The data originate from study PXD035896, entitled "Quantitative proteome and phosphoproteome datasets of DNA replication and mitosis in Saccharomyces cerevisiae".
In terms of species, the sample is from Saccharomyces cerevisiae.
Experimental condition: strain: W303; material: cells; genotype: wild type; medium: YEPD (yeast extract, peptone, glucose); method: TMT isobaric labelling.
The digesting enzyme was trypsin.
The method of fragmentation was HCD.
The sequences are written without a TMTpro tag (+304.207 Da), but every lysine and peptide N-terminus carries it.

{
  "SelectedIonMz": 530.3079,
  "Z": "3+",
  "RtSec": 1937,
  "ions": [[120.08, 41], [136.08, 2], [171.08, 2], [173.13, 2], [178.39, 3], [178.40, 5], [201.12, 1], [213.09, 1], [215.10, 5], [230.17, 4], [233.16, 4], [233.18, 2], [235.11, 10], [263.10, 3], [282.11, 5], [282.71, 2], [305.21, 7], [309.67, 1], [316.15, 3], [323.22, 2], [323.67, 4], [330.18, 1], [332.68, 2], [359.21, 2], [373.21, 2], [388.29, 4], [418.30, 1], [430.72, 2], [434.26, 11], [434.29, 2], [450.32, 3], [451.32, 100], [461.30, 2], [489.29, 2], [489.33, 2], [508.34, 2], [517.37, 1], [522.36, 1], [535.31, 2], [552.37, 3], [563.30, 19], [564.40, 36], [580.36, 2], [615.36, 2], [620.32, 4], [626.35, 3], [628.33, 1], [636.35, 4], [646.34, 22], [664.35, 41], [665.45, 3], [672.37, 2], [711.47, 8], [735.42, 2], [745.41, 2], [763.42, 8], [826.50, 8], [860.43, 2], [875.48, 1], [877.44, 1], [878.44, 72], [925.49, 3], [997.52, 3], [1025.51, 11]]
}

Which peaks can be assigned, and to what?
120.08 -> F immonium | 173.13 -> TV-CO internal | 201.12 -> TV internal | 215.10 -> VD internal | 235.11 -> DF-CO internal | 263.10 -> DF internal | 282.71 -> y2++ | 305.21 -> intact tag | 316.15 -> TVD internal | 434.26 -> b1 | 434.29 -> y1-NH3 | 451.32 -> y1 | 535.31 -> a2 | 563.30 -> b2 | 564.40 -> y2 | 636.35 -> a3 | 646.34 -> b3-H2O | 664.35 -> b3 | 711.47 -> y3 | 735.42 -> a4 | 745.41 -> b4-H2O | 763.42 -> b4 | 826.50 -> y4 | 860.43 -> b5-H2O | 878.44 -> b5 | 997.52 -> a6 | 1025.51 -> b6

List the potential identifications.
EETVDFIK, probability 99%

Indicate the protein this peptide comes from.
Proteasome subunit beta type-1 (PRE3, P38624), residues 168 to 175.

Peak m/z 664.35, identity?
m/z 664.35 is assigned as b3, that is, the first 3 residues (EET), charge 1+.

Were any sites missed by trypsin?
No site was missed.